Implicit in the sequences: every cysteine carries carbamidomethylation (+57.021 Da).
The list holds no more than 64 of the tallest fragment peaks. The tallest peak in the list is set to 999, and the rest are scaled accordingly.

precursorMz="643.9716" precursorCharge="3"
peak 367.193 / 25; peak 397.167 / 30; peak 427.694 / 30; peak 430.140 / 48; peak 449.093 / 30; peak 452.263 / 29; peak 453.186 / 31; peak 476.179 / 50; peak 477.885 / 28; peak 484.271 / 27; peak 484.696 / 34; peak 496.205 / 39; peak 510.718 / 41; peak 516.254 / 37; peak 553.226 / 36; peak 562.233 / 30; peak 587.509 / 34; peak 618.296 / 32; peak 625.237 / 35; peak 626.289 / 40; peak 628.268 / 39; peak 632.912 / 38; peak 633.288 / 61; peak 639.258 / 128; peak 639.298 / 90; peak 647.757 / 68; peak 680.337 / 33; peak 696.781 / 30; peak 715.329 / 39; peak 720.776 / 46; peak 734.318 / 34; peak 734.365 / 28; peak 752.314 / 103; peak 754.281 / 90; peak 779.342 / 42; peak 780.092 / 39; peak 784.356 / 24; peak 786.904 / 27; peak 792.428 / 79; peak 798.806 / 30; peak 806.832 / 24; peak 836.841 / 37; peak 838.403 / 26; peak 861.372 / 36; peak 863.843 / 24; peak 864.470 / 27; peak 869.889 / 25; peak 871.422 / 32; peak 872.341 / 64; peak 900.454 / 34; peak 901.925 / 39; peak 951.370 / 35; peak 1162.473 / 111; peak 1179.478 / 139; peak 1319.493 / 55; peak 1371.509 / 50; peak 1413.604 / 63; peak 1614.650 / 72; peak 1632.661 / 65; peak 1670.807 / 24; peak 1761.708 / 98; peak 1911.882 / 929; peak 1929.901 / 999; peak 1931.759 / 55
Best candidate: QMQLENVSVALEFLDR, carrying a calcium ion in place of two protons (+37.947 Da) at an undetermined site [less likely, 25%]
Neutral mass: 1928.893 Da
Fragment ions:
peak 367.193 / 25 (unknown); peak 397.167 / 30 (unknown); peak 427.694 / 30 (unknown); peak 430.140 / 48 (unknown); peak 449.093 / 30 (unknown); peak 452.263 / 29 (unknown); peak 453.186 / 31 (unknown); peak 476.179 / 50 (unknown); peak 477.885 / 28 (unknown); peak 484.271 / 27 (unknown); peak 484.696 / 34 (unknown); peak 496.205 / 39 (unknown); peak 510.718 / 41 (unknown); peak 516.254 / 37 (unknown); peak 553.226 / 36 (unknown); peak 562.233 / 30 (unknown); peak 587.509 / 34 (unknown); peak 618.296 / 32 (unknown); peak 625.237 / 35 (unknown); peak 626.289 / 40 (unknown); peak 628.268 / 39 (unknown); peak 632.912 / 38 (unknown); peak 633.288 / 61 (unknown); peak 639.258 / 128 (unknown); peak 639.298 / 90 (unknown); peak 647.757 / 68 (unknown); peak 680.337 / 33 (unknown); peak 696.781 / 30 (unknown); peak 715.329 / 39 (y12++); peak 720.776 / 46 (unknown); peak 734.318 / 34 (unknown); peak 734.365 / 28 (unknown); peak 752.314 / 103 (unknown); peak 754.281 / 90 (unknown); peak 779.342 / 42 (unknown); peak 780.092 / 39 (unknown); peak 784.356 / 24 (unknown); peak 786.904 / 27 (unknown); peak 792.428 / 79 (y6); peak 798.806 / 30 (unknown); peak 806.832 / 24 (unknown); peak 836.841 / 37 (unknown); peak 838.403 / 26 (unknown); peak 861.372 / 36 (unknown); peak 863.843 / 24 (unknown); peak 864.470 / 27 (unknown); peak 869.889 / 25 (unknown); peak 871.422 / 32 (unknown); peak 872.341 / 64 (unknown); peak 900.454 / 34 (unknown); peak 901.925 / 39 (unknown); peak 951.370 / 35 (b8-NH3); peak 1162.473 / 111 (unknown); peak 1179.478 / 139 (unknown); peak 1319.493 / 55 (unknown); peak 1371.509 / 50 (unknown); peak 1413.604 / 63 (unknown); peak 1614.650 / 72 (unknown); peak 1632.661 / 65 (unknown); peak 1670.807 / 24 (y14); peak 1761.708 / 98 (unknown); peak 1911.882 / 929 (unknown); peak 1929.901 / 999 (prec); peak 1931.759 / 55 (unknown)

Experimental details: The sample derives from Mus musculus. Conditions of this sample: material: sperm from caudal epididymis; time: 8 weeks old; multiplexed genotypes: Tmem232 knockout and wild type. The protease used was trypsin. Spectrometer: timsTOF Pro. Fragments with a clear isotope pattern were recalculated as singly charged ions.